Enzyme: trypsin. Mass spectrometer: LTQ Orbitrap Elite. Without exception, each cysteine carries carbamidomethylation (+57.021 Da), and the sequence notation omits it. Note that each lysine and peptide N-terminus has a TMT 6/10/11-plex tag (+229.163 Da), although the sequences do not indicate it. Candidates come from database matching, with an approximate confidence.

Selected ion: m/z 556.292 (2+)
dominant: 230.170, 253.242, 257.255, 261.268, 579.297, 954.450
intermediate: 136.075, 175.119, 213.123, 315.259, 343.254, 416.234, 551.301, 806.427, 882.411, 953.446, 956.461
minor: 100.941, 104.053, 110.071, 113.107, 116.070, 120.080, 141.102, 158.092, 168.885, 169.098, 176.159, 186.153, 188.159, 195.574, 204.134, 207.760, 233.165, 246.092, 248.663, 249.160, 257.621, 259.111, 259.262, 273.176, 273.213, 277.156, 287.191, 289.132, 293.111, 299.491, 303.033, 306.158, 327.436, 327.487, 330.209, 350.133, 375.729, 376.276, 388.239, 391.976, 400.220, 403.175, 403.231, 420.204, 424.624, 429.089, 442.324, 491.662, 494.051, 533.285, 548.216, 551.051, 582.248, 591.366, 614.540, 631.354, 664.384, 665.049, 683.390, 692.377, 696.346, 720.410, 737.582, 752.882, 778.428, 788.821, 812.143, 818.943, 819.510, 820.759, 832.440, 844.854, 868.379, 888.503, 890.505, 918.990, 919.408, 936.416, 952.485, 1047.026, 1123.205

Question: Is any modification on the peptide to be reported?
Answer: No modifications to list.

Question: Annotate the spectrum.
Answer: y1 +R = 175.119, y2 +M = 306.158, y3 +N = 420.204, y4 +I = 533.285, y5 +Y = 696.346, b1 +G = 287.191, b2 +E = 416.234, b3 +Y = 579.297, b4 +I = 692.377, b5 +N = 806.427, y1-NH3 = 158.092, y2-NH3 = 289.132, y3-NH3 = 403.175, a2 = 388.239, a3 = 551.301, a4 = 664.384, a5 = 778.428, imm(M) = 104.053, imm(Y) = 136.075, cleaved tag = 230.170

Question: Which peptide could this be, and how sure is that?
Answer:
* GEYINMR	99%

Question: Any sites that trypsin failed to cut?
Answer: Zero missed sites.

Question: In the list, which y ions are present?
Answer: y1, y2, y3, y4 and y5.

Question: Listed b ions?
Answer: b1, b2, b3, b4 and b5.